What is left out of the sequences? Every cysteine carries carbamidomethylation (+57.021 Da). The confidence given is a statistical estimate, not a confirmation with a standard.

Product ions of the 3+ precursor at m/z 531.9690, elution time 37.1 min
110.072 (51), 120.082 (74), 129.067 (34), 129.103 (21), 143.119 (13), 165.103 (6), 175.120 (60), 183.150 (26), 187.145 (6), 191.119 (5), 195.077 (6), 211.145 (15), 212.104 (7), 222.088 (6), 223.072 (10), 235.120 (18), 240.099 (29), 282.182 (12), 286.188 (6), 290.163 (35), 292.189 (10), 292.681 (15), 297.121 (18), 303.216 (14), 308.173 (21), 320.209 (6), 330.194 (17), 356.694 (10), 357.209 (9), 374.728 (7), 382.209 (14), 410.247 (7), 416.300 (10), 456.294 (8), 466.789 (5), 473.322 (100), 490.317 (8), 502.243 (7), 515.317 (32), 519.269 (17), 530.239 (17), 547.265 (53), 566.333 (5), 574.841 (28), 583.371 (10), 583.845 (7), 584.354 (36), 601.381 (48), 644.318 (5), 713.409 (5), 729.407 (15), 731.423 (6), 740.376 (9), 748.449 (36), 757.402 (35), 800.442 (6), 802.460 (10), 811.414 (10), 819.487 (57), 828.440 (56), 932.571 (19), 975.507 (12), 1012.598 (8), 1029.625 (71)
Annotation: {"immonium H": 110.072, "immonium F": 120.082, "y1": 175.120, "int. PL-CO": 183.150, "int. PL": 211.145, "int. HP": 235.120, "b2-H2O": 240.099, "int. PLA": 282.182, "y2-NH3": 286.188, "y5-NH3²⁺": 292.681, "b3-H2O": 297.121, "y2": 303.216, "int. GIH": 308.173, "y6²⁺": 374.728, "y7²⁺": 410.247, "y3": 416.300, "y4-NH3": 456.294, "y8²⁺": 466.789, "y4": 473.322, "y9²⁺": 515.317, "b5-H2O": 547.265, "y10²⁺": 583.845, "y5-NH3": 584.354, "y5": 601.381, "b6-H2O": 644.318, "y6-NH3": 731.423, "y6": 748.449, "b7-H2O": 757.402, "y7-NH3": 802.460, "y7": 819.487, "b8-H2O": 828.440, "y8": 932.571, "b9-H2O": 975.507, "y9-NH3": 1012.598, "y9": 1029.625}
Matches:
1. EQGIHPLAFQGLKR [99%]
Mods: none
Calculated mass: 1592.8787 Da
Share of listed intensity explained: 74%
Bond coverage: 10 of 13
From protein: Podocan (PODN, Q7Z5L7)
Species: Homo sapiens
Measured neutral mass: 1592.885 Da
Order not shown by the fragments: E1-I4

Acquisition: The biological material was derived from Homo sapiens. The enzyme used for digestion was trypsin. Fragmentation: HCD.